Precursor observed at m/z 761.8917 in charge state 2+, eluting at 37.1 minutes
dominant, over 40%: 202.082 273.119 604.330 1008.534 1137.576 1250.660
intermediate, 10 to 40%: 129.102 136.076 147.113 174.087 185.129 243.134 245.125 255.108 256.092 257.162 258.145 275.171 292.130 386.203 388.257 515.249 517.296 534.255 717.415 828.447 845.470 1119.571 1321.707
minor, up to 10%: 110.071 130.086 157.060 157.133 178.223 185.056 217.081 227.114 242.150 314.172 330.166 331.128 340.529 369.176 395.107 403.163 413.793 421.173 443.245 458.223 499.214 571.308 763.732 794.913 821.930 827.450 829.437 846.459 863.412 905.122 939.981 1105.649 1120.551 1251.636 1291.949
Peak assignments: 129.102 y1-18 | 130.086 y1-17 | 136.076 imm Y | 147.113 y1 | 157.133 internal AL-28 | 174.087 a2 | 185.056 b2-17 | 185.129 internal AL | 202.082 b2 | 217.081 internal SE | 242.150 internal QL | 243.134 internal LE | 245.125 a3 | 255.108 b3-18 | 256.092 b3-17 | 257.162 y2-18 | 258.145 y2-17 | 273.119 b3 | 275.171 y2 | 292.130 internal YQ | 314.172 internal ALE | 330.166 internal LSE | 369.176 b4-17 | 386.203 b4 | 388.257 y3 | 403.163 internal EYQ-18 | 421.173 internal EYQ | 458.223 internal QLSE | 515.249 b5 | 517.296 y4 | 534.255 internal LEYQ | 604.330 y5 | 717.415 y6 | 828.447 y7-17 | 845.470 y7 | 1008.534 y8 | 1119.571 y9-18 | 1120.551 y9-17 | 1137.576 y9 | 1250.660 y10 | 1321.707 y11
Peptide matches: {"NSALEYQLSEIQK": "very high"}
Modifications: none
Theoretical neutral mass: 1521.7675 Da
Order not shown by the fragments: N1-S2

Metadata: The sample: run type: standard. Precursor fragmentation: HCD. Origin: chemical peptide synthesis.